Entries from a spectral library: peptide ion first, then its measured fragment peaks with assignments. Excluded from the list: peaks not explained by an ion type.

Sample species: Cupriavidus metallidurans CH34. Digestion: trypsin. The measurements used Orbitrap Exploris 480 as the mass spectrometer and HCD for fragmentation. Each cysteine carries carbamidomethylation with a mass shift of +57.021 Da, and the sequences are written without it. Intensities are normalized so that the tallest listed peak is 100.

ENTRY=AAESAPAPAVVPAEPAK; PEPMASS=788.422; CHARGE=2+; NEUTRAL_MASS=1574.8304
  268.1642,29 [internal PAV]
  272.1248,14 [b3]
  298.1396,19 [internal PAE]
  315.2015,35 [y3]
  341.1445,31 [b4-H2O]
  359.1578,11 [b4]
  367.2329,18 [internal PAVV]
  412.1800,14 [b5-H2O]
  436.2549,16 [internal PAPAV]
  489.7848,9 [y10++]
  535.3210,18 [internal PAPAVV]
  612.3343,100 [y6]
  711.4034,32 [y7]
  810.4680,12 [y8]
  881.5125,8 [y9]
  978.5620,48 [y10]
  1146.6517,65 [y12]
$$$$
Confidence in the match: 98%

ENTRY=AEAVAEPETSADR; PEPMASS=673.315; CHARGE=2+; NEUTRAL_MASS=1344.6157
  143.1178,10 [internal AV-CO]
  171.1132,15 [internal AV]
  173.0922,19 [a2]
  175.1185,24 [y1]
  201.0868,78 [b2]
  242.1508,7 [internal AVA]
  272.1241,82 [b3]
  371.1911,10 [b4]
  549.2620,10 [y5]
  775.3570,100 [y7]
  904.4026,23 [y8]
  975.4362,84 [y9]
  1074.5067,21 [y10]
  1145.5511,9 [y11]
$$$$
Confidence in the match: 99%

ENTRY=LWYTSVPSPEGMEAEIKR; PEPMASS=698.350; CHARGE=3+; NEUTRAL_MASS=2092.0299
  159.0921,46 [imm(W)]
  175.1186,52 [y1]
  272.1716,48 [a2]
  284.1241,16 [internal PEG]
  300.1715,66 [b2]
  371.1540,10 [internal SPEG]
  580.2924,100 [y10++]
  616.3775,16 [y5]
  623.8086,30 [y11++]
  663.3334,12 [y12-H2O++]
  672.3250,39 [y12++]
  745.4157,18 [y6]
  765.3765,13 [y14++]
  933.4891,51 [y8]
  1062.5277,20 [y9]
  1159.5739,53 [y10]
  1246.6182,21 [y11]
  1343.6595,94 [y12]
$$$$
Confidence in the match: 99%